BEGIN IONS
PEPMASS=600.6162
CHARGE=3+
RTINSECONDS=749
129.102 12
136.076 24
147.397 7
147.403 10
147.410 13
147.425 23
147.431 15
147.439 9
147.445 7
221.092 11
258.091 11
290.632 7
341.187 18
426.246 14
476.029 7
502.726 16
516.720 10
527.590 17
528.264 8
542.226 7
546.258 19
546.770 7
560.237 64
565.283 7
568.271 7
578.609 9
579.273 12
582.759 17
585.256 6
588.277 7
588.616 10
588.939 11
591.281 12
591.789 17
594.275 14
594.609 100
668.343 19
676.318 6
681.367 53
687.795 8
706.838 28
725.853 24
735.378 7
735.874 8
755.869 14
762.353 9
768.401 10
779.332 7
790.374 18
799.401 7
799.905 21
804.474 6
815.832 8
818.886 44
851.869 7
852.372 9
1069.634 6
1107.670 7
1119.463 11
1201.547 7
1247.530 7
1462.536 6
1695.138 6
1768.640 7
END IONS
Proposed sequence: YGEDSQKSHSPGTPGPR, good
Modifications: none | Monoisotopic mass: 1798.8234 Da | Intensity explained: 48% | Cleavages seen: 7 of 16 | Measured neutral mass: 1798.827 Da | Stretches of unproven order: S5-H9, P11-T13, P14-R17
Ions assigned: 136.076 = immonium Y, 221.092 = b2, 341.187 = y7^2+, 426.246 = y4, 516.720 = b9^2+, 546.258 = y16^3+, 560.237 = b10^2+, 594.609 = parent-18^3+, 668.343 = y13^2+, 681.367 = y7, 687.795 = b13^2+, 725.853 = y14^2+, 768.401 = y8, 790.374 = y15^2+, 818.886 = y16^2+, 1119.463 = b10

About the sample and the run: Recorded for this sample: run type: standard. Tandem mass spectra were obtained by HCD. Source: synthetic peptides.